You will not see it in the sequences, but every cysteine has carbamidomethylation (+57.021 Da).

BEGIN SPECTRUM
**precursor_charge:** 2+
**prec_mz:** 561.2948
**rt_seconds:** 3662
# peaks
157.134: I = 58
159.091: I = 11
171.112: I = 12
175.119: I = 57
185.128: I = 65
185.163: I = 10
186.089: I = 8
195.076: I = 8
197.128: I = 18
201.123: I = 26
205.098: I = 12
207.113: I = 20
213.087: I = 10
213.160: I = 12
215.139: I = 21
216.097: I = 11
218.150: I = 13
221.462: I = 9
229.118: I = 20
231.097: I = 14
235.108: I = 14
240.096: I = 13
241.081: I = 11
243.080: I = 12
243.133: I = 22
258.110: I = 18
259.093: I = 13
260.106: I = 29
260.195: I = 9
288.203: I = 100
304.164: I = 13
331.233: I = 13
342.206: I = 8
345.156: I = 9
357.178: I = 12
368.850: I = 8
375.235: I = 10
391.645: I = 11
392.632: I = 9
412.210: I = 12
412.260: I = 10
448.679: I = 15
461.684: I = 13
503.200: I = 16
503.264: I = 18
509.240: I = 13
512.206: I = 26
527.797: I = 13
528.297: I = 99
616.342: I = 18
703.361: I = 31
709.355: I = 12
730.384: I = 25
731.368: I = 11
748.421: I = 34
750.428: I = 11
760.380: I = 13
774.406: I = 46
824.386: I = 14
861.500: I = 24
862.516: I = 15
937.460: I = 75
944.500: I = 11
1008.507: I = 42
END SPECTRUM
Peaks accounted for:
- 218.150: y2
- 509.240: y5
- 709.355: y7
- 824.386: y8
- 937.460: y9
- 1008.507: y10
- 185.128: b2
- 201.123: y2-17
- 760.380: y8-64
- 944.500: y10-64
- 157.134: a2
- 216.097: int. GSA
Rank 1: IALDTVM[Oxidation]GSAK [0.99]
Modifications: oxidation on M7
Formula: C47H84N12O17S
Precursor mass error: -4.2 ppm
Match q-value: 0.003
Protein: Pyrroline-5-carboxylate reductase (proC, O66553)
Residues: 202-212
Observed mass: 1120.575 Da
Stretches of unproven order: T5-V6, M7-S9, A10-K11

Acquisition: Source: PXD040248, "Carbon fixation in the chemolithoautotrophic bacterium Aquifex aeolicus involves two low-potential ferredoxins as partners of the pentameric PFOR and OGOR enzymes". Material from Aquifex aeolicus was analysed. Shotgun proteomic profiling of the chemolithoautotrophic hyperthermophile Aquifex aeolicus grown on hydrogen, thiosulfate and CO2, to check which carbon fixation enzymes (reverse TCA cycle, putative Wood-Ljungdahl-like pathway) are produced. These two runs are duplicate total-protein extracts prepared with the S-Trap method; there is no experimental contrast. The protease used was trypsin. Mass spectrometer Q Exactive, fragmentation HCD.